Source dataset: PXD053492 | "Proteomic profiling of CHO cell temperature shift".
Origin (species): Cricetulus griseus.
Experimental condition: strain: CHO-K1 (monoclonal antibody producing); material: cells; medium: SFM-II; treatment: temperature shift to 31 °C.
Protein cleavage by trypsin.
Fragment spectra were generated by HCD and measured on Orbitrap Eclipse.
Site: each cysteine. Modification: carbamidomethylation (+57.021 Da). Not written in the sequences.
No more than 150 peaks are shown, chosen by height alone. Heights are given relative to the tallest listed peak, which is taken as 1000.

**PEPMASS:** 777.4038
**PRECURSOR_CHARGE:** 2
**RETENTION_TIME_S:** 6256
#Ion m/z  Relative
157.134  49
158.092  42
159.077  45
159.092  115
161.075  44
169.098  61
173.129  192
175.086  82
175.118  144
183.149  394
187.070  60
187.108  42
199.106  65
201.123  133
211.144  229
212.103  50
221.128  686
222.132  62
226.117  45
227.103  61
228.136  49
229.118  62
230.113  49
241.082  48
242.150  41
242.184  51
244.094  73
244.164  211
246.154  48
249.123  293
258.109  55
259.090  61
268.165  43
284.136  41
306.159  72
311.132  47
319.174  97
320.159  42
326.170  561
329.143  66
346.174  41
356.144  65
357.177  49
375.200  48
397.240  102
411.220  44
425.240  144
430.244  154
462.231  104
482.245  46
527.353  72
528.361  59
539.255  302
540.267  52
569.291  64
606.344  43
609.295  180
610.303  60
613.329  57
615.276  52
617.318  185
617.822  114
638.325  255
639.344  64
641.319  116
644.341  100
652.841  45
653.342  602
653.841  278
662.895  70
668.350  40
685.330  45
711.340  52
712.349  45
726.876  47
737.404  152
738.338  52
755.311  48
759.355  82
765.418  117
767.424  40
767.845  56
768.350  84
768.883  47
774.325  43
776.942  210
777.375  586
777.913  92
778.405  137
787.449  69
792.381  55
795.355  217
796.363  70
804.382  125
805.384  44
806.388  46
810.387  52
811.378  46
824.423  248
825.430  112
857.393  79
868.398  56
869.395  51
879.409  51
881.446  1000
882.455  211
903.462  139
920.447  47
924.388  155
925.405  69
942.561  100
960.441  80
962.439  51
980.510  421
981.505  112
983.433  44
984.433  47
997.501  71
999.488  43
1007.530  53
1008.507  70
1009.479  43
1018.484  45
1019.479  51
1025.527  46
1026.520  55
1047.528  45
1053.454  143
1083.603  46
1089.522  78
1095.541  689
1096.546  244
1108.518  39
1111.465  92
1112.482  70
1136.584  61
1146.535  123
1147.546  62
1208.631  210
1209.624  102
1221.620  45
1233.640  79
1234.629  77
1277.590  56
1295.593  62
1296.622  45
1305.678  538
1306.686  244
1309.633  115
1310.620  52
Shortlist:
1. TFPLDVGSVVGYSGR, 90%
Formula: C70H108N18O22; Monoisotopic mass: 1552.7886 Da; Explained intensity: 50%; Cleavages seen: 11 of 14; Order taken from the database: S8-V9, G11-Y12, S13-G14
Fragment ions: {"175.118": "y1", "319.174": "y3", "539.255": "y5", "638.325": "y6", "824.423": "y8", "881.446": "y9", "980.510": "y10", "1095.541": "y11", "1208.631": "y12", "1305.678": "y13", "653.342": "y13^2", "726.876": "y14^2", "249.123": "b2", "346.174": "b3", "158.092": "y1-NH3", "482.245": "y10-NH3^2", "644.341": "y13-H2O^2", "221.128": "a2", "768.883": "parent-NH3^2", "169.098": "int. SV-H2O", "183.149": "int. PL-CO", "187.108": "int. SV", "201.123": "int. LD-CO", "211.144": "int. PL", "229.118": "int. LD", "320.159": "int. VGY", "326.170": "int. PLD", "425.240": "int. PLDV", "569.291": "int. PLDVGS", "222.132": "a2 isotope", "653.841": "y13^2 isotope", "825.430": "y8 isotope", "882.455": "y9 isotope", "981.505": "y10 isotope", "1096.546": "y11 isotope", "1209.624": "y12 isotope", "1306.686": "y13 isotope"}